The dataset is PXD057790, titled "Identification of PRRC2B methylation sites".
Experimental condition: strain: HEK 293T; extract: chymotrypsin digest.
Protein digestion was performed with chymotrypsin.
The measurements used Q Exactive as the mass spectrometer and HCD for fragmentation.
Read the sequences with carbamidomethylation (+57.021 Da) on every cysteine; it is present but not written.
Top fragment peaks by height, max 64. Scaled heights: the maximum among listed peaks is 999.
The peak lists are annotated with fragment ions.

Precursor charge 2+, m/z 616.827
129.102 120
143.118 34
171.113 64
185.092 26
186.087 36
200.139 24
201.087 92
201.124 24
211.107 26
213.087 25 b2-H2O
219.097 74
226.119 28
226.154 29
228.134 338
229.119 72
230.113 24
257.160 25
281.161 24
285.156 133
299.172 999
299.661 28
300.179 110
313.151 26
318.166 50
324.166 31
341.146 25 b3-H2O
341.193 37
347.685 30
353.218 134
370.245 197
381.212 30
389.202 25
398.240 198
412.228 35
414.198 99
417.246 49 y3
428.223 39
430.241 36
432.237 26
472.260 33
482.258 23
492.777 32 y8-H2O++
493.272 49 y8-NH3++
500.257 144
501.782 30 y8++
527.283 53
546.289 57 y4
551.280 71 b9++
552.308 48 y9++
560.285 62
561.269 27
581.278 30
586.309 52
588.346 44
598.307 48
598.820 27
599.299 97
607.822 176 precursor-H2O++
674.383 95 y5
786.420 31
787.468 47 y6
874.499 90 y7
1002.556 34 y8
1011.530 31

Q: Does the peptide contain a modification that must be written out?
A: No, there is none to report.

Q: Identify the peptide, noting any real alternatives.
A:
- ETQSLKEERL (prob. 99%)

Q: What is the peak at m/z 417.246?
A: The peak at m/z 417.246 comes from y3, that is, the last 3 residues (ERL), charge 1+.

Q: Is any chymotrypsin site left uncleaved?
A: Total missed: 1 (after L5).

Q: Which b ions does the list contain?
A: b9.

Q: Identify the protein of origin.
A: Mitochondrial proton/calcium exchanger protein (LETM1, O95202), residues 241 to 250.